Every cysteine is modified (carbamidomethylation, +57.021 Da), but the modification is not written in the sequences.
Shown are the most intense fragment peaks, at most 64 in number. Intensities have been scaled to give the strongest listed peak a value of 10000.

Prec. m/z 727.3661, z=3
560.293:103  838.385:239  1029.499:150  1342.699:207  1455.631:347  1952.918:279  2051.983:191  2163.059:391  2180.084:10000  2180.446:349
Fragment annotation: 560.293 -> y4, 838.385 -> y6 +YD, 1952.918 -> y15, 2051.983 -> y16 +V, 1029.499 -> b9, 1342.699 -> b11 +VK(+86.04), 2180.084 -> precursor
Candidate peptides:
- KVEYSHGEVVK(+86.04)YDCKPR (prob. 35%)
Precursor neutral mass: 2179.076 Da

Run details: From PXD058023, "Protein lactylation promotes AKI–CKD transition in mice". This one is from Mus musculus. Sample details: material: kidney. Proteins were proteolysed with trypsin. Instrument | timsTOF Pro. Processing: isotope clusters collapsed and converted to charge 1; other peaks left as measured.